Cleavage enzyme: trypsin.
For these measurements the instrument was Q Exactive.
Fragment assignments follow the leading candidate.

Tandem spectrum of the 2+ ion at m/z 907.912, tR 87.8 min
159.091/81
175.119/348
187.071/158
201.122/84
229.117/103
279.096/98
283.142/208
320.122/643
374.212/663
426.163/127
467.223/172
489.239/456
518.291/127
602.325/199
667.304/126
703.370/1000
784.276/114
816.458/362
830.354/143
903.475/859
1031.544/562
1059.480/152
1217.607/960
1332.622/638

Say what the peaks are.
mz,ion
175.12,y1
374.21,y3
489.24,y4
602.33,y5
703.37,y6
816.46,y7
903.48,y8
1031.54,y9
1217.61,y11
1332.62,y12
320.12,b3
784.28,b7
187.07,internal GE
201.12,internal SI
229.12,internal LD
279.10,internal YD
426.16,internal DFY

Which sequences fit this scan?
GDFYDGEQSITLDQAR
Probability: 99%

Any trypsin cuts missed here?
No missed sites.

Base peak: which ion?
The ion at m/z 703.370 is y6, corresponding to the last 6 residues (TLDQAR), charge 1+.

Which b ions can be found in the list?
b3 and b7.

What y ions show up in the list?
y1, y3, y4, y5, y6, y7, y8, y9, y11 and y12.